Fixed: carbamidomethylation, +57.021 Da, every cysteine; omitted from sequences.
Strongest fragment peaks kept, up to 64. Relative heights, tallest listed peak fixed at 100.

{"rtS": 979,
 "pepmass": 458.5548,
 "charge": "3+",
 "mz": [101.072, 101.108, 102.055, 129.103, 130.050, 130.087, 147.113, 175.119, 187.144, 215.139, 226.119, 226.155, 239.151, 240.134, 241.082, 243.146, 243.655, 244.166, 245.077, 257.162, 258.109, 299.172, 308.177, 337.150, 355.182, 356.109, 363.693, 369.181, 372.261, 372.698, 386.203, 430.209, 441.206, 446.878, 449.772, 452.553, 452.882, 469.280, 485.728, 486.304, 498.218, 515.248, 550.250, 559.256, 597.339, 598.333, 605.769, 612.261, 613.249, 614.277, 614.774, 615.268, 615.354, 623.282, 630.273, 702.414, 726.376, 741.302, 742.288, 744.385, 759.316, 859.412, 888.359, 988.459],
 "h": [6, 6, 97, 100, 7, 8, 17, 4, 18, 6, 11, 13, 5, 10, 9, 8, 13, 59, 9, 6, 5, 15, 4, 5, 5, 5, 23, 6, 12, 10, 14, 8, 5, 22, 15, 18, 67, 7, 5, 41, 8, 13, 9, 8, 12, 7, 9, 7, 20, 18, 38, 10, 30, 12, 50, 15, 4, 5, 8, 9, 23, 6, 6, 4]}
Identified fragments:
- 101.07: imm(Q)
- 101.11: a1
- 102.06: imm(E)
- 129.10: y1-H2O
- 130.09: y1-NH3
- 147.11: y1
- 226.16: y2-H2O
- 239.15: b2-H2O
- 240.13: b2-NH3
- 243.15: internal NK
- 243.66: y4 2+
- 244.17: y2
- 245.08: internal ED
- 257.16: b2
- 258.11: internal QE
- 299.17: y5-H2O 2+
- 308.18: y5 2+
- 363.69: y6-H2O 2+
- 369.18: b3-NH3
- 372.26: y3
- 372.70: y6 2+
- 386.20: b3
- 430.21: y7 2+
- 452.55: precursor-H2O 3+
- 452.88: precursor-NH3 3+
- 469.28: y4-NH3
- 485.73: y8-H2O 2+
- 486.30: y4
- 498.22: b4-NH3
- 515.25: b4
- 550.25: y9-H2O 2+
- 559.26: y9 2+
- 597.34: y5-H2O
- 605.77: b10-NH3 2+
- 612.26: b5-H2O
- 613.25: b5-NH3
- 614.28: b10 2+
- 614.77: y10-NH3 2+
- 623.28: y10 2+
- 630.27: b5
- 726.38: y6-H2O
- 741.30: b6-H2O
- 742.29: b6-NH3
- 744.39: y6
- 759.32: b6
- 859.41: y7
- 888.36: b7
- 988.46: y8
What it could be:
* KQEEDEENKPK	0.90
Mods: none
Monoisotopic mass: 1372.6470 Da
Intensity explained: 83%
Protein: Ankyrin repeat and KH domain-containing protein 1 (ANKHD1, Q8IWZ3)
Protein's organism: Homo sapiens
Observed mass: 1372.643 Da
Order not shown by the fragments: none

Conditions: The sample under study is from Homo sapiens. Sample details: material: glioblastoma cell line cells. Fragmentation was done with HCD.